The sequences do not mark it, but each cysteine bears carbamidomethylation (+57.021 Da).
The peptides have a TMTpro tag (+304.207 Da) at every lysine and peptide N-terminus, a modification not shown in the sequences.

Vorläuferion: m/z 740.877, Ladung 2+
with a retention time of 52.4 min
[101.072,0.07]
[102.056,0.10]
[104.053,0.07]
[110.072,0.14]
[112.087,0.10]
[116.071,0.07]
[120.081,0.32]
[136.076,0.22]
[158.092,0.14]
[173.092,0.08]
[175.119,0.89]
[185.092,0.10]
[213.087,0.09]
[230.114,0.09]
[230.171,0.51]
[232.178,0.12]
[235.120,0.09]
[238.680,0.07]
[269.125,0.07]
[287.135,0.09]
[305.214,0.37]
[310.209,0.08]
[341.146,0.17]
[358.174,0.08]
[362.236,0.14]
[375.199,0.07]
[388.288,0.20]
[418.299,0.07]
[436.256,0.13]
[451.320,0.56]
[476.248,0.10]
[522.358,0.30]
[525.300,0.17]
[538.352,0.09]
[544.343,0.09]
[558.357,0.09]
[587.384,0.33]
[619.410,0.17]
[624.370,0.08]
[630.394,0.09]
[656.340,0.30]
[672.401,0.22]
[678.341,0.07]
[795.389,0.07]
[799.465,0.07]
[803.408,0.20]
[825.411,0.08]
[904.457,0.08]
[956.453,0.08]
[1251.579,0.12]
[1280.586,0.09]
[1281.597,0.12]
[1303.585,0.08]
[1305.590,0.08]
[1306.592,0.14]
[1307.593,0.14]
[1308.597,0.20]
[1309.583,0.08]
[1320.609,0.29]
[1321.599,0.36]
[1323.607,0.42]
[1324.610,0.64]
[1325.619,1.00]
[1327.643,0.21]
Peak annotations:
mz,ion
175.119,y1 +R
375.199,y3 +AE
476.248,y4 +T
678.341,y6 +TT
825.411,y7 +F
956.453,y8 +M
362.236,b1 +G
525.300,b2 +Y
656.340,b3 +M
803.408,b4 +F
904.457,b5 +T
158.092,y1-NH3
287.135,y2-NH3
358.174,y3-NH3
102.056,imm(E)
104.053,imm(M)
112.087,imm(R-NH3)
120.081,imm(F)
136.076,imm(Y)
305.214,whole tag
Proposed peptides:
* GYMFTTTAER, 0.99
Calculated monoisotopic mass: 1479.7353 Da | Share of listed intensity explained: 31% | Bonds covered: 8 of 9 | Measured neutral mass: 1479.739 Da

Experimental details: The specimen is from Arabidopsis thaliana. Experimental condition: material: seedlings; medium: MS solid medium. The digest was prepared with trypsin. Fragment spectra were generated by HCD and measured on Q Exactive HF.